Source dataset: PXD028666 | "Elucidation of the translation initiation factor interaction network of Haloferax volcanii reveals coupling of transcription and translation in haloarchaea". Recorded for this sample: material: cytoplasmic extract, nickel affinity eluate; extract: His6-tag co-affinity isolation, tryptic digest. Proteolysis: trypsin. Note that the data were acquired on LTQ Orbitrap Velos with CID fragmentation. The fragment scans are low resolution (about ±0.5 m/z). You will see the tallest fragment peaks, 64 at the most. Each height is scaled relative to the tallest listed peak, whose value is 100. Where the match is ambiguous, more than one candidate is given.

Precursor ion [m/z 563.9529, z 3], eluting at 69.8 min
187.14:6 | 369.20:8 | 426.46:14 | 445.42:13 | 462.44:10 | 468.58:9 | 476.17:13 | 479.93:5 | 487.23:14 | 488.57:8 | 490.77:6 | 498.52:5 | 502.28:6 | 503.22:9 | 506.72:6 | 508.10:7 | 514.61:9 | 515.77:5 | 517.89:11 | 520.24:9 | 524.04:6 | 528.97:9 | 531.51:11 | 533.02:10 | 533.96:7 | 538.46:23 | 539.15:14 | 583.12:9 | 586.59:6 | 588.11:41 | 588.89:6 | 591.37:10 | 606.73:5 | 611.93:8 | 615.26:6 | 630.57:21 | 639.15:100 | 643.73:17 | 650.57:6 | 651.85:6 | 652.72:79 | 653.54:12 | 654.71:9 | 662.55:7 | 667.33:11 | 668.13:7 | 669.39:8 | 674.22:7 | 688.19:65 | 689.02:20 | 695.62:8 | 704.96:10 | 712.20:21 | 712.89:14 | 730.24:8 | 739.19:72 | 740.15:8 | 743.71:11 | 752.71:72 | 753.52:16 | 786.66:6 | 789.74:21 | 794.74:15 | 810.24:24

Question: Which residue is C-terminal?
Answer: The residue is arginine (R).

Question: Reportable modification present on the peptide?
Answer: No, none.

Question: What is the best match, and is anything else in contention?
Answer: ADEAEVADVKTVWTR
How sure: confident

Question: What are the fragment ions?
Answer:
y11²⁺ 652.72
y13²⁺ 752.71
y12²⁺ 688.19
y10²⁺ 588.11
y14²⁺ 810.24
y9²⁺ 538.46
y7²⁺ 445.42
y3 462.44
b10²⁺ 514.61
y8²⁺ 503.22
b4-H2O 369.20
y5 662.55
b6 615.26
b2 187.14

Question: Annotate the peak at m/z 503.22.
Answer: The peak at m/z 503.22 is y8²⁺: the last 8 residues (DVKTVWTR), charge 2+.

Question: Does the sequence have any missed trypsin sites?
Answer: Total missed: 1 (after K10).

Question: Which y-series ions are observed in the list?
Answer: y3, y5, y7, y8, y9, y10, y11, y12, y13 and y14.

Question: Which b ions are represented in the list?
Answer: b2, b6 and b10.